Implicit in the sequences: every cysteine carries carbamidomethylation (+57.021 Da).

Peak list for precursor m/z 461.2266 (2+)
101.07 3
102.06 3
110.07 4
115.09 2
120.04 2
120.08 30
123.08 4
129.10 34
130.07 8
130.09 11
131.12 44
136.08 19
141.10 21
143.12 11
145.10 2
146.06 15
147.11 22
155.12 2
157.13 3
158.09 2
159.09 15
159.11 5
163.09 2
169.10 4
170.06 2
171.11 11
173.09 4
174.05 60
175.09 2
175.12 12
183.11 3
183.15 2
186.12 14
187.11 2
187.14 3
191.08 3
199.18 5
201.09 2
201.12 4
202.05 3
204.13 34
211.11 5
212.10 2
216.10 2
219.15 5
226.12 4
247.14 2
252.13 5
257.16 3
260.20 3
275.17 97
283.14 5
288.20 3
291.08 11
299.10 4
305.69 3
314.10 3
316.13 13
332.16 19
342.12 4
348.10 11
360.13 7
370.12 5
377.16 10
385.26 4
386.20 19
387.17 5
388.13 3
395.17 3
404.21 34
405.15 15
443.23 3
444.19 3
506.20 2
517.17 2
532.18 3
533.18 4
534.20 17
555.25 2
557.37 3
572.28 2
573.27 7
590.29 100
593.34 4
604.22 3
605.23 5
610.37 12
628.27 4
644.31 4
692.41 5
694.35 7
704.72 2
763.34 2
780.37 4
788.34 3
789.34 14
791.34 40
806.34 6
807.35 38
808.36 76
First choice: IW[Dioxidation]WEAGK
Assignment confidence: 90%
PTMs: dioxidation on W2 | Elemental formula: C44H60N10O12 | Calculated monoisotopic mass: 920.4392 Da | Mass error: -0.6 ppm | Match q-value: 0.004 | Precursor neutral mass: 920.439 Da | Order taken from the database: none
Ion assignments:
mz,ion
147.11,y1 +K
204.13,y2 +G
275.17,y3 +A
404.21,y4 +E
590.29,y5 +W
808.36,y6 +W[Dioxidation]
332.16,b2 +IW[Dioxidation]
129.10,y1-H2O
130.09,y1-NH3
186.12,y2-H2O
187.11,y2-NH3
257.16,y3-H2O
386.20,y4-H2O
572.28,y5-H2O
573.27,y5-NH3
791.34,y6-NH3
173.09,int EA-CO
201.09,int EA
316.13,int WE
377.16,int W[Dioxidation]W-CO
387.17,int WEA
405.15,int W[Dioxidation]W
444.19,int WEAG
534.20,int W[Dioxidation]WE
605.23,int W[Dioxidation]WEA
102.06,E immonium
159.09,W immonium

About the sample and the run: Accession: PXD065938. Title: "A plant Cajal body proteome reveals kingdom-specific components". Taxonomy: Nicotiana benthamiana. The sample: material: leaf; extract: streptavidin-enriched biotinylated proteins; treatment: biotin labelling; method: Q Exactive HF, top7; pooled peak list. Cleaved with trypsin. Fragments with a clear isotope pattern were recalculated as singly charged ions.